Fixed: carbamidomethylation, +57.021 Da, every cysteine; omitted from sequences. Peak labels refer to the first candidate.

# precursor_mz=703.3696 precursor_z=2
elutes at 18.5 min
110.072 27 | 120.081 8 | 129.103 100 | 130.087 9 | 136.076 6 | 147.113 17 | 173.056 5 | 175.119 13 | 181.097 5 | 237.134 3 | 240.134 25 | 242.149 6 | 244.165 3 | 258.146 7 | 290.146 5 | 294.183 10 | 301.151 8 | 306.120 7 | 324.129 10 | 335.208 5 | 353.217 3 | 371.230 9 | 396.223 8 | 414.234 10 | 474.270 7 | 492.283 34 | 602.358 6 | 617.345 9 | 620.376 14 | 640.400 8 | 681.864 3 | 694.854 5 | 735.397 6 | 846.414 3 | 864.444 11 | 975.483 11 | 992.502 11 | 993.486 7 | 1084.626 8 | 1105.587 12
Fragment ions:
- 120.08: imm(F)
- 129.10: y1-H2O
- 130.09: y1-NH3
- 147.11: y1
- 173.06: b1
- 242.15: int LQ
- 294.18: y2
- 301.15: b2
- 396.22: b3-H2O
- 414.23: b3
- 474.27: y4-H2O
- 492.28: y4
- 602.36: y5-H2O
- 617.35: y10++
- 620.38: y5
- 694.85: p-NH3++
- 735.40: y6
- 864.44: y7
- 975.48: y8-NH3
- 992.50: y8
- 993.49: b8-H2O
- 1105.59: y9
Peptide call: (carb)-EKLQEDKPTFK (0.99)
Mods: carbamylation on the N-terminus
Formula: C62H100N16O21
Precursor error: -0.2 ppm
Intensity explained: 67%
Bonds covered: 9 of 10
Protein match: Caldesmon (CALD1, Q05682)
Protein positions: 449-459
Taxon: Homo sapiens

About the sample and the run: Derived from Homo sapiens. Recorded for this sample: material: lung tissue; clinical group: adjacent non-tumor lung; method: label-free LC-MS/MS, Q Exactive, basic reversed-phase fractionation; fraction: bRPLC fraction 11. Enzymatic digestion was performed using trypsin. Fragmentation | HCD.